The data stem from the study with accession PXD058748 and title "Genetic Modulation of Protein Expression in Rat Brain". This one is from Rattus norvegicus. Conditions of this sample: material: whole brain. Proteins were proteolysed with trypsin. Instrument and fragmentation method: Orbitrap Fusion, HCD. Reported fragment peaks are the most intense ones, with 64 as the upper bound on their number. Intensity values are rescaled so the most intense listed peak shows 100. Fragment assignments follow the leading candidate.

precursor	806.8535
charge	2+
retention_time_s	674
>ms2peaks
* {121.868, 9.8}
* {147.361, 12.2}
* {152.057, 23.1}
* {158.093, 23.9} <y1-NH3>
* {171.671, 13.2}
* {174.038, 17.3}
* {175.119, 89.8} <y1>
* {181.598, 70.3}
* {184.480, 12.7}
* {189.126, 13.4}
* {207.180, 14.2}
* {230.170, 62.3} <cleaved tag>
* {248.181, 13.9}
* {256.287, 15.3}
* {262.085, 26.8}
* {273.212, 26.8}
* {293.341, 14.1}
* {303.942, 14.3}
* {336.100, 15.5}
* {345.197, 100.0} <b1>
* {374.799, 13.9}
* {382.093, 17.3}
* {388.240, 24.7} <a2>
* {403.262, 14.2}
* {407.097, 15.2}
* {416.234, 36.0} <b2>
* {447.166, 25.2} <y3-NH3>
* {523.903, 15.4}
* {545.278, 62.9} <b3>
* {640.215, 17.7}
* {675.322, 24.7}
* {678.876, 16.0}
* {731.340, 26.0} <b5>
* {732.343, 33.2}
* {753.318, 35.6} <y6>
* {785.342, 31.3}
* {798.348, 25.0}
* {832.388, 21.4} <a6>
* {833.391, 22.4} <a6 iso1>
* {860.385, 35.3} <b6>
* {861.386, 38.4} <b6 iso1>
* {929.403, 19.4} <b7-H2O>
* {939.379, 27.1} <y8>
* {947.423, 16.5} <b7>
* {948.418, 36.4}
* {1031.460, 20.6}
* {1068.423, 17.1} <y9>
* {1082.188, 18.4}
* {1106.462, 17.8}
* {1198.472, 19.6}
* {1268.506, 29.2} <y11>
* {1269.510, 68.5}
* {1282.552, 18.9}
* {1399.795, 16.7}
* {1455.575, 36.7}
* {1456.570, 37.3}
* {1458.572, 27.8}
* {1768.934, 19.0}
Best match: (tmt)-DAEEGESTTC(cam)ER, probability 0.99
PTMs: a TMT 6/10/11-plex tag on the N-terminus and carbamidomethylation on C10 | Theoretical neutral mass: 1611.6885 Da | Bond coverage: 8 of 11 | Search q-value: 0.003 | Order taken from the database: T8-E11